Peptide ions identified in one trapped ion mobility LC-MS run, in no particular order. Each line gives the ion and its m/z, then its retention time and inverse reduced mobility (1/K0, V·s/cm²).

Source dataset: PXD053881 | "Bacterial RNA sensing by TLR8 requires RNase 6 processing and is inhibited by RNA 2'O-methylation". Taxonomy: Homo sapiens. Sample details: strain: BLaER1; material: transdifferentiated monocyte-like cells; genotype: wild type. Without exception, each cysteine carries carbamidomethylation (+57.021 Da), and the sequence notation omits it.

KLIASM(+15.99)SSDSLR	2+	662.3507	14.3	0.978
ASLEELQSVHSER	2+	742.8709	27.7	1.063
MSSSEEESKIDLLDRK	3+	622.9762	34.4	0.882
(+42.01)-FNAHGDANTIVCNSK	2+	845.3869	34.3	1.074
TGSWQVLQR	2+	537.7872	37.3	0.836
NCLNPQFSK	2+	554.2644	21.2	0.883
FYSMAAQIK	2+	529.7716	39.7	0.855
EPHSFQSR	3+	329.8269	4.6	0.663
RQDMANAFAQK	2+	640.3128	14.3	0.932
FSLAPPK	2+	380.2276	31.7	0.721
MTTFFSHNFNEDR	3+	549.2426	48.4	0.773
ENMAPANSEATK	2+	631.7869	7.9	0.896
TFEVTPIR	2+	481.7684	39.4	0.825
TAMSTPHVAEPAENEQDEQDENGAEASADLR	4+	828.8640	42.1	0.955
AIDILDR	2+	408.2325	44.3	0.771
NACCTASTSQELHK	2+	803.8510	7.5	1.074
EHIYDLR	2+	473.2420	19.5	0.832
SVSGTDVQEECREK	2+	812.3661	8.0	1.064
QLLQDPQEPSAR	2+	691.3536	29.1	0.959
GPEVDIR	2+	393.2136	16.1	0.735
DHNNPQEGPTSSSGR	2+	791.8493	4.3	0.975
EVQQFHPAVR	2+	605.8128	15.4	0.926
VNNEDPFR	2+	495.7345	19.9	0.813
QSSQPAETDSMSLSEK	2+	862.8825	23.8	1.066
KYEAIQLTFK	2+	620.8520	45.3	0.919
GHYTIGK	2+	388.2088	6.4	0.760
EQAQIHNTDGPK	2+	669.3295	6.3	0.955
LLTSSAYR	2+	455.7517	17.5	0.801
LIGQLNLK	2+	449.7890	43.1	0.812
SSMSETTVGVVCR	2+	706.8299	30.9	0.965
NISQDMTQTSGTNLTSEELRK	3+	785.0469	43.3	0.999
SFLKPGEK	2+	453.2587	9.4	0.820
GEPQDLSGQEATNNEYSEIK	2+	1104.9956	39.6	1.179
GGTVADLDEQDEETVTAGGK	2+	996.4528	39.7	1.131
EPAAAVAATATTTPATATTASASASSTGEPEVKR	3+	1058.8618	43.4	1.237
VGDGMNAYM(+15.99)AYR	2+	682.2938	45.5	0.948
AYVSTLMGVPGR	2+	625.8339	54.3	0.943
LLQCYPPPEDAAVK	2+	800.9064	42.5	1.032
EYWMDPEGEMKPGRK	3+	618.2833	40.1	0.806
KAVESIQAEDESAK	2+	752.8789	9.5	0.990
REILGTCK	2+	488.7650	7.6	0.808
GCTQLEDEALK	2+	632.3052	27.5	0.927
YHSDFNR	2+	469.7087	6.9	0.791
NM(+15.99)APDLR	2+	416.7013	32.6	0.757
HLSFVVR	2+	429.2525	23.8	0.828